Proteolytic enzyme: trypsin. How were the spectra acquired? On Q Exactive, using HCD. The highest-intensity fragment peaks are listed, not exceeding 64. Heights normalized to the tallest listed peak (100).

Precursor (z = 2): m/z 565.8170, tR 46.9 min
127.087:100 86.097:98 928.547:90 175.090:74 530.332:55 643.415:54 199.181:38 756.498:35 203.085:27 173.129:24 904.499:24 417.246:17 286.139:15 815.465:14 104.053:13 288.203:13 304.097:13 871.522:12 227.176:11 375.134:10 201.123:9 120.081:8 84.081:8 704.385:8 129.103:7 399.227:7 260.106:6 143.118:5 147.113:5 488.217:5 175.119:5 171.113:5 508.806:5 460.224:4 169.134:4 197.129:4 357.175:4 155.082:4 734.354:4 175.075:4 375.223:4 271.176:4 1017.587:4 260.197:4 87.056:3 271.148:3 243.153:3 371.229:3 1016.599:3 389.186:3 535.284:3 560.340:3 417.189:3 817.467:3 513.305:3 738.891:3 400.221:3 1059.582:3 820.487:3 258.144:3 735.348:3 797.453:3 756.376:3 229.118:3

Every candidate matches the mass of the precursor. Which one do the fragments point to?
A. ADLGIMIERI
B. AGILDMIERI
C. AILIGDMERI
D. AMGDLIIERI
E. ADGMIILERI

Best fit: D

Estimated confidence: 0.99
What each peak is:
imm(L/I): 86.097
imm(M): 104.053
a2: 175.090
internal LI-CO: 199.181
internal DL-CO: 201.123
b2: 203.085
internal LI: 227.176
internal DL: 229.118
b3: 260.106
y2-NH3: 271.176
internal GDL: 286.139
y2: 288.203
internal MGD: 304.097
b4: 375.134
internal GDLI: 399.227
y3-NH3: 400.221
y3: 417.246
a5: 460.224
b5: 488.217
y4-NH3: 513.305
y4: 530.332
y5: 643.415
y6: 756.498
y7: 871.522
y8: 928.547
y9: 1059.582